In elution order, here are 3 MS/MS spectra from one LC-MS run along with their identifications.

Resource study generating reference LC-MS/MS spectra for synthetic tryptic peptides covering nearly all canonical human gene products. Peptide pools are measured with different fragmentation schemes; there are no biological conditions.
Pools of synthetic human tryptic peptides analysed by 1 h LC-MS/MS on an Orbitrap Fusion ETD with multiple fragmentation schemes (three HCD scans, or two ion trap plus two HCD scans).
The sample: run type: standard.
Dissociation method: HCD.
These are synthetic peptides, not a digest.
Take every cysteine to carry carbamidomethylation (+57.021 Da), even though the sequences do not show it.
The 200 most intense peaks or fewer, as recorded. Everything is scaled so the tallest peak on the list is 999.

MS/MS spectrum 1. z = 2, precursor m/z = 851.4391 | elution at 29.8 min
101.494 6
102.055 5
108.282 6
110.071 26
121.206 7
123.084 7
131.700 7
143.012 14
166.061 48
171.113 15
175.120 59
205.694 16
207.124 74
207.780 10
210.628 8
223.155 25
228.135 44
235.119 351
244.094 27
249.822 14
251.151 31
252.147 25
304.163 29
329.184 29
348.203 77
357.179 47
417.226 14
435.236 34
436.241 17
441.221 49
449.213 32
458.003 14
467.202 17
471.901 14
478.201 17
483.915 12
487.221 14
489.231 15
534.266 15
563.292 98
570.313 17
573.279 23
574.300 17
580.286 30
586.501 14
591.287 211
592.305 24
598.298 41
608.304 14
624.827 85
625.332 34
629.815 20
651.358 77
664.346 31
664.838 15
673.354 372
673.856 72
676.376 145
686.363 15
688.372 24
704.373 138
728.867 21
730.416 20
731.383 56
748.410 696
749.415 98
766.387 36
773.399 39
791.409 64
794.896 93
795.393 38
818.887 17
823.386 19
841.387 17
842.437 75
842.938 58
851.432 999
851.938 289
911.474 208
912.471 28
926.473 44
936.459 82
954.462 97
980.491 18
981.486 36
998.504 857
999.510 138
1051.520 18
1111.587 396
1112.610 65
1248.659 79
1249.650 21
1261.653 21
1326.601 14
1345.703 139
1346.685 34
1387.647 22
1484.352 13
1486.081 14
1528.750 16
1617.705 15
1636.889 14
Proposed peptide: IGGEPHISYPPLHER
Chance of being right: 99%
Matched peaks:
998.504 → y(8)+
748.410 → y(6)+
1111.587 → y(9)+
673.354 → y(11)++
235.119 → int(PH)
591.287 → b(6)+
911.474 → y(7)+
676.376 → a(7)+
1345.703 → y(11)+
999.510 → y(8)+ M+1
704.373 → b(7)+
563.292 → a(6)+
749.415 → y(6)+ M+1
954.462 → b(9)+
794.896 → y(14)++
624.827 → y(10)++
936.459 → b(9)-H2O+
1248.659 → y(10)+
348.203 → int(PHI)
651.358 → y(5)+
842.437 → parent-H2O++
207.124 → int(PH-CO)
673.856 → y(11)++ M+1
791.409 → b(8)+
175.120 → y(1)+
842.938 → parent-H2O++ M+1
731.383 → y(6)-NH3+
441.221 → y(3)+
357.179 → b(4)+
228.135 → b(3)+
926.473 → a(9)+
598.298 → int(PHISY)
773.399 → b(8)-H2O+
795.393 → y(14)++ M+1
981.486 → y(8)-NH3+
766.387 → y(13)++
435.236 → int(PHIS)
625.332 → y(10)++ M+1
664.346 → y(11)-H2O++
251.151 → int(HI)
329.184 → a(4)+
304.163 → y(2)+
912.471 → y(7)+ M+1
244.094 → int(GGE)
110.071 → immonium H
223.155 → int(HI-CO)
573.279 → b(6)-H2O+
728.867 → y(12)-H2O++
1261.653 → b(12)+
1051.520 → b(10)+
980.491 → y(8)-H2O+
574.300 → int(PPLHE)
436.241 → int(PHIS) M+1
171.113 → b(2)+
664.838 → y(11)-NH3++
686.363 → b(7)-H2O+
102.055 → immonium E

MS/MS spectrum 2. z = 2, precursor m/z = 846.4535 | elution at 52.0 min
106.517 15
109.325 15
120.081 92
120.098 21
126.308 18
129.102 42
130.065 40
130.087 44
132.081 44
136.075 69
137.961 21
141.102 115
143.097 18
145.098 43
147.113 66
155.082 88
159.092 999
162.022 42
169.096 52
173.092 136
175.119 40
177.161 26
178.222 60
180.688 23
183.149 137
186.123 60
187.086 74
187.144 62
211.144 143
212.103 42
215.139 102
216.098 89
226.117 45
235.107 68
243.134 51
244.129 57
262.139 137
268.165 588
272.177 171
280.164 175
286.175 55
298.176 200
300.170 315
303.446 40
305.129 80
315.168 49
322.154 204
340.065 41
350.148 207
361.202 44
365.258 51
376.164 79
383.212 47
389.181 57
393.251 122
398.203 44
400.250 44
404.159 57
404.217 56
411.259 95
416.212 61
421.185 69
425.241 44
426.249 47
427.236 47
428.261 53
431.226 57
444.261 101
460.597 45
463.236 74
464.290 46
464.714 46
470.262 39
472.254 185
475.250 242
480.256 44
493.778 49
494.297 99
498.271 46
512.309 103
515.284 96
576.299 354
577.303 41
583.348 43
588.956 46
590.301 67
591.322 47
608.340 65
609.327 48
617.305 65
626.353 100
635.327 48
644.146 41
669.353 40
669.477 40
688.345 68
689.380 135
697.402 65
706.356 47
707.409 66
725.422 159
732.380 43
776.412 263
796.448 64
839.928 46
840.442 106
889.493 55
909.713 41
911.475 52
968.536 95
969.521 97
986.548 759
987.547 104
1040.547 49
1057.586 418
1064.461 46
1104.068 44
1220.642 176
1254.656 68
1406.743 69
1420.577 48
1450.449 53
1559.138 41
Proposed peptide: ATLWYAPLSLTNVDK
Chance of being right: 99%
Matched peaks:
159.092 → immonium W
986.548 → y(9)+
268.165 → b(3)-H2O+
1057.586 → y(10)+
576.299 → y(5)+
300.170 → int(LW)
776.412 → y(7)+
475.250 → y(4)+
350.148 → int(WY)
322.154 → int(WY-CO)
298.176 → int(PLS)
472.254 → b(4)+
1220.642 → y(11)+
280.164 → int(PLS-H2O)
272.177 → int(LW-CO)
211.144 → int(PL)
183.149 → int(PL-CO)
262.139 → y(2)+
173.092 → b(2)+
689.380 → y(6)+
141.102 → int(AP-CO)
987.547 → y(9)+ M+1
512.309 → int(PLSLT)
215.139 → int(TL)
444.261 → a(4)+
626.353 → int(PLSLTN)
969.521 → y(9)-NH3+
411.259 → int(PLSL)
968.536 → y(9)-H2O+
216.098 → int(TN)
155.082 → b(2)-H2O+
463.236 → int(LWY)
421.185 → int(WYA)
136.075 → immonium Y
1406.743 → y(12)+
235.107 → int(YA)
688.345 → b(6)-H2O+
147.113 → y(1)+
617.305 → b(5)-H2O+
187.144 → int(TL-CO)
416.212 → int(SLTN)
244.129 → y(2)-H2O+
286.175 → b(3)+
889.493 → y(8)+
169.096 → int(AP)
493.778 → y(9)++
315.168 → int(TNV)
1040.547 → y(10)-NH3+
706.356 → b(6)+
130.087 → y(1)-NH3+
361.202 → y(3)+
145.098 → a(2)+
129.102 → y(1)-H2O+
577.303 → y(5)+ M+1

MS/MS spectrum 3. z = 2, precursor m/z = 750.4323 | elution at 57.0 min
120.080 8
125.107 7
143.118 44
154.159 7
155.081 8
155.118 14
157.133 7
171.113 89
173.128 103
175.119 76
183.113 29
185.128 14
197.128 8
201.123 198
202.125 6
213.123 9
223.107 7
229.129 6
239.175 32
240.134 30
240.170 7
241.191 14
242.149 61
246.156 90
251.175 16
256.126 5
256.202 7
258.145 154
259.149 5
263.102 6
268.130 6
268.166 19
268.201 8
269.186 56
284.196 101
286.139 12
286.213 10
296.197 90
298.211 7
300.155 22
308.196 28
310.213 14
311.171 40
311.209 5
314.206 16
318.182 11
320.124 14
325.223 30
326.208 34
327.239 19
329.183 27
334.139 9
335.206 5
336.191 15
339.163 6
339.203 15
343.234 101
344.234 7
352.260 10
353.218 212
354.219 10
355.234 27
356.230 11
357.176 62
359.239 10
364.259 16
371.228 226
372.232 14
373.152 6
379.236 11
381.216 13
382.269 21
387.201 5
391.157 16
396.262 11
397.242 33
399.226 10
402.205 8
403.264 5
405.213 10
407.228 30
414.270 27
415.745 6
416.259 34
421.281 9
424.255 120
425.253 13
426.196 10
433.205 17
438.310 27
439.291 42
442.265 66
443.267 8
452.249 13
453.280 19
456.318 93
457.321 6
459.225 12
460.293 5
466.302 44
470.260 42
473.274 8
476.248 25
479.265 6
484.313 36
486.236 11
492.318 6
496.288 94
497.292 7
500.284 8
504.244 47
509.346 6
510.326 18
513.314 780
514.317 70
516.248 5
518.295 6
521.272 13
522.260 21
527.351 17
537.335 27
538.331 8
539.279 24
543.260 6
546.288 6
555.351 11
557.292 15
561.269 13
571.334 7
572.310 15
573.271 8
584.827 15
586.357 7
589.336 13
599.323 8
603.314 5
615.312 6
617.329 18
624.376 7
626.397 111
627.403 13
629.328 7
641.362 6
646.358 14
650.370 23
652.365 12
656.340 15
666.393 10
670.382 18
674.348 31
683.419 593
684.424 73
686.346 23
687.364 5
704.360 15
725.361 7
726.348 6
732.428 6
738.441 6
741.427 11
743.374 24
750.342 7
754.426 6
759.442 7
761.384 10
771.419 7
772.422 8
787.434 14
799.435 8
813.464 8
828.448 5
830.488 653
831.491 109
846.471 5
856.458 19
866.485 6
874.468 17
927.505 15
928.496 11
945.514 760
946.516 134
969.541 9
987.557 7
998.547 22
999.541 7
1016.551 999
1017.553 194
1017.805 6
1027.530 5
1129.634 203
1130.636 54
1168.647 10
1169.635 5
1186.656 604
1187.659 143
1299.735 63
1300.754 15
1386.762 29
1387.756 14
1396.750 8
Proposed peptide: LSIGLADFGLPGIAR
Chance of being right: 99%
Matched peaks:
1016.551 → y(10)+
513.314 → y(5)+
945.514 → y(9)+
830.488 → y(8)+
1186.656 → y(12)+
683.419 → y(7)+
371.228 → b(4)+
353.218 → b(4)-H2O+
1129.634 → y(11)+
201.123 → b(2)+
1017.553 → y(10)+ M+1
258.145 → int(SIG)
1187.659 → y(12)+ M+1
946.516 → y(9)+ M+1
626.397 → y(6)+
831.491 → y(8)+ M+1
173.128 → a(2)+
343.234 → a(4)+
284.196 → int(IGL)
496.288 → y(5)-NH3+
456.318 → a(5)+
296.197 → b(3)-H2O+
246.156 → y(2)+
171.113 → int(IG)
175.119 → y(1)+
684.424 → y(7)+ M+1
514.317 → y(5)+ M+1
1299.735 → y(13)+
357.176 → int(GLAD)
242.149 → int(GLA)
1130.636 → y(11)+ M+1
143.118 → int(IG-CO)
466.302 → b(5)-H2O+
484.313 → b(5)+
416.259 → y(4)+
240.134 → int(SIG-H2O)
183.113 → b(2)-H2O+
1386.762 → y(14)+
355.234 → int(IGLA)
537.335 → b(6)-H2O+
650.370 → y(13)++
300.155 → int(LAD)
998.547 → y(10)-H2O+
856.458 → b(9)-H2O+
268.166 → int(GLP)
670.382 → b(7)+
527.351 → a(6)+
433.205 → int(DFGL)
874.468 → b(9)+
314.206 → b(3)+
927.505 → y(9)-H2O+
339.203 → int(PGIA)
584.827 → y(12)-H2O++
372.232 → b(4)+ M+1
320.124 → int(DFG)
1387.756 → y(14)+ M+1
185.128 → int(LA)
627.403 → y(6)+ M+1
652.365 → b(7)-H2O+
555.351 → b(6)+
741.427 → parent-H2O++
928.496 → y(9)-NH3+
318.182 → int(FGL)
286.213 → a(3)+
1168.647 → y(12)-H2O+
359.239 → y(3)+
354.219 → b(4)-H2O+ M+1
666.393 → y(7)-NH3+
969.541 → b(10)-H2O+
334.139 → int(ADF)
799.435 → b(8)-H2O+
155.081 → int(PG)
813.464 → y(8)-NH3+
120.080 → immonium F
344.234 → a(4)+ M+1
157.133 → int(LA-CO)
987.557 → b(10)+
497.292 → y(5)-NH3+ M+1
229.129 → y(2)-NH3+
202.125 → b(2)+ M+1
457.321 → a(5)+ M+1
641.362 → y(13)-H2O++
415.745 → y(8)++
263.102 → int(DF)
1169.635 → y(12)-NH3+
846.471 → a(9)+
259.149 → int(SIG) M+1